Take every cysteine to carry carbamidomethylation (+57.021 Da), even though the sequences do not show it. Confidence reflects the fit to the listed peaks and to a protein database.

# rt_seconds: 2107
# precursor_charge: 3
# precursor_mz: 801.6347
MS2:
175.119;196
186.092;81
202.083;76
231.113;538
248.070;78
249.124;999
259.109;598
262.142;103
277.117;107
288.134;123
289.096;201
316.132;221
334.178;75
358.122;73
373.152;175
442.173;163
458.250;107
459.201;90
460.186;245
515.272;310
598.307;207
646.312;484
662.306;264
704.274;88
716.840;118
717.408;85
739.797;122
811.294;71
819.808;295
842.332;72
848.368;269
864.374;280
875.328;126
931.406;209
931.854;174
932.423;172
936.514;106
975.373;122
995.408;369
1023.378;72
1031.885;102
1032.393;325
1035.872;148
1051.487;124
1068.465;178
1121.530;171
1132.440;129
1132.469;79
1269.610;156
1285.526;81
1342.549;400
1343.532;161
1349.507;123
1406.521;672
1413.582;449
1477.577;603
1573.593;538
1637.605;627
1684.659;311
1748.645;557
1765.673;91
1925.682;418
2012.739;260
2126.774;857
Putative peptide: EFGGSCQCAGGCHM[+15.9949]SDMGPWR 0.70; alternatively EFGGSCQCAGGCHMSDM[+15.9949]GPWR 0.30
The site of the modification is ambiguous.
From protein: CRAL-TRIO domain-containing protein (SMACR_03703, A0A8S9A4I2)
Observed mass: 2401.882 Da
Fragment matches (first sequence):
175.12 → y1
458.25 → y3
515.27 → y4
646.31 → y5
848.37 → y7
995.41 → y8
1132.47 → y9
1349.51 → y11
1406.52 → y12
1477.58 → y13
1637.61 → y14
1765.67 → y15
1925.68 → y16
2012.74 → y17
2126.77 → y19
277.12 → b2
931.41 → y8-CH4SO
1068.47 → y9-CH4SO
1285.53 → y11-CH4SO
1342.55 → y12-CH4SO
1413.58 → y13-CH4SO
1748.65 → y15-NH3
259.11 → b2-H2O
316.13 → b3-H2O
373.15 → b4-H2O
460.19 → b5-H2O
249.12 → a2
202.08 → internal-GGS
248.07 → internal-SC
289.10 → internal-CQ

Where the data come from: The sample was taken from Sordaria macrospora. Conditions of this sample: strain: R19027 (wild type); genotype: wild type; genome: PRJNA391581; material: mycelium; time: 7 days; medium: BMM liquid medium; method: trypsin digestion, pH 8. The digest was prepared with trypsin.